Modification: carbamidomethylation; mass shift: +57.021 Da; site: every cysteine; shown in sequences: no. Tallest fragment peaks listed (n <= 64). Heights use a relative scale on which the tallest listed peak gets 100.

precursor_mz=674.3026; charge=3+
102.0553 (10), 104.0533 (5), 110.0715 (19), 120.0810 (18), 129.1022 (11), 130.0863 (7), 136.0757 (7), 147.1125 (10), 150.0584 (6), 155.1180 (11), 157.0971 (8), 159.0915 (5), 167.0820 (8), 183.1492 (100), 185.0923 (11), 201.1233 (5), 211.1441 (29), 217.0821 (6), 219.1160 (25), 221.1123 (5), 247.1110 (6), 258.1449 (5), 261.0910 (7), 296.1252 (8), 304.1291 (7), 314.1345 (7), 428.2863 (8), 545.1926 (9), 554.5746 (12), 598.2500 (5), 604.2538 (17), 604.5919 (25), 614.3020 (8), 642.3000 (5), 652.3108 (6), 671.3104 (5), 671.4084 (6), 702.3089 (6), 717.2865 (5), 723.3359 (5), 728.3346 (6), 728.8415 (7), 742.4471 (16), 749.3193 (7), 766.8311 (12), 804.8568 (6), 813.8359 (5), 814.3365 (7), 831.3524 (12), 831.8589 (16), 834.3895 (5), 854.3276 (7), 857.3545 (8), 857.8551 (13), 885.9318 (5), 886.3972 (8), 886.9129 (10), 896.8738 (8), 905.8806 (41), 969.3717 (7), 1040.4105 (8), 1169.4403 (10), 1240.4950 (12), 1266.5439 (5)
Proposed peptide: PLPSEGSLAEADHTAHEEM
How sure: confident, 99%
Other possibilities: none close
Modified residues: none | Mass error: +0.8 ppm | Bonds covered: 9 of 18 | Protein match: SAFB-like transcription modulator (SLTM, Q9NWH9) | Protein's organism: Homo sapiens | Precursor neutral mass: 2019.886 Da | Order not shown by the fragments: P1-L2, G6-L8, A9-E10, D12-H13, T14-E18
Fragment matches:
102.0553 10 imm. E
104.0533 5 imm. M
110.0715 19 imm. H
120.0810 18 ?
129.1022 11 ?
130.0863 7 ?
136.0757 7 ?
147.1125 10 ?
150.0584 6 y_1
155.1180 11 ?
157.0971 8 internal PS-CO
159.0915 5 ?
167.0820 8 internal PS-H2O
183.1492 100 a_2
185.0923 11 internal PS
201.1233 5 internal SL
211.1441 29 b_2
217.0821 6 internal SE
219.1160 25 ?
221.1123 5 ?
247.1110 6 ?
258.1449 5 internal GSL
261.0910 7 y_2-H2O
296.1252 8 internal PSE-H2O
304.1291 7 ?
314.1345 7 internal PSE
428.2863 8 ?
545.1926 9 ?
554.5746 12 ?
598.2500 5 ?
604.2538 17 y_17+++
604.5919 25 y_17+++ isotope
614.3020 8 ?
642.3000 5 ?
652.3108 6 ?
671.3104 5 ?
671.4084 6 ?
702.3089 6 ?
717.2865 5 y_6
723.3359 5 ?
728.3346 6 ?
728.8415 7 ?
742.4471 16 ?
749.3193 7 y_14++
766.8311 12 ?
804.8568 6 ?
813.8359 5 y_15++
814.3365 7 y_15++ isotope
831.3524 12 ?
831.8589 16 ?
834.3895 5 ?
854.3276 7 ?
857.3545 8 y_16++
857.8551 13 y_16++ isotope
885.9318 5 ?
886.3972 8 ?
886.9129 10 ?
896.8738 8 y_17-H2O++
905.8806 41 y_17++
969.3717 7 y_8
1040.4105 8 y_9
1169.4403 10 ?
1240.4950 12 y_11
1266.5439 5 ?

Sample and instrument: This one is from Homo sapiens. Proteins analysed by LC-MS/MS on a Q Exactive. Sample conditions: method: Q Exactive, LC-MS/MS. Dissociation method: HCD.